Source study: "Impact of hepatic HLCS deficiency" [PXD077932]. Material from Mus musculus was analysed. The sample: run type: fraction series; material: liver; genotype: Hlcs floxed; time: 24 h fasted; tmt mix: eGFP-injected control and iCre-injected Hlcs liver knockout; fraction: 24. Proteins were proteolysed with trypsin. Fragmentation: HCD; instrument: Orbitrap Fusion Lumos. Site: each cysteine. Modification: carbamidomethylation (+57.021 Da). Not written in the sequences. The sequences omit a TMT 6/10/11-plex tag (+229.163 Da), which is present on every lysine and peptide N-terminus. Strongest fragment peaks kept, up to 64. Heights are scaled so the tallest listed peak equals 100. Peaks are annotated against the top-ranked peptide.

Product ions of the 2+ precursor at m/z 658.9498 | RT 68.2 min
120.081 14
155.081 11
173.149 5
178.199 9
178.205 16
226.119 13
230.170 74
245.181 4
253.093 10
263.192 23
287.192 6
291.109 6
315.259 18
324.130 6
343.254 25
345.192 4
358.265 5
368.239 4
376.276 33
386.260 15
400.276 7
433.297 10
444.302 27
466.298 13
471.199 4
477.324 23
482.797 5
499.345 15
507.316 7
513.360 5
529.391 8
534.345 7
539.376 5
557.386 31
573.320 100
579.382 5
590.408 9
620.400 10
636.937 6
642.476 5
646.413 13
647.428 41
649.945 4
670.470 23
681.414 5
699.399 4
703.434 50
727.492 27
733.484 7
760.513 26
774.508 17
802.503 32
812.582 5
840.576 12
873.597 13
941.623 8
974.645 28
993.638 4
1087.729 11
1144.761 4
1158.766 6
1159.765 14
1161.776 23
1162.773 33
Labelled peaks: 376.276 (y1); 477.324 (y2); 590.408 (y3); 647.428 (y4); 760.513 (y5); 873.597 (y6); 974.645 (y7); 343.254 (b1); 444.302 (b2); 557.386 (b3); 670.470 (b4); 727.492 (b5); 840.576 (b6); 941.623 (b7); 358.265 (y1-H2O); 539.376 (b3-H2O); 315.259 (a1); 529.391 (a3); 642.476 (a4); 812.582 (a6); 649.945 (precursor-H2O++); 230.170 (tag ion)
Top hit: LTLLGITK
Probability: 99%
Mods: only the fixed ones
Calculated monoisotopic mass: 1315.8845 Da
Mass error: +0.4 ppm
Intensity explained: 44%
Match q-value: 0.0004
Source protein: Solute carrier organic anion transporter family member 1B2 (Slco1b2, Q9JJL3)
Position in protein: 397-404
Protein's organism: Mus musculus
Order taken from the database: none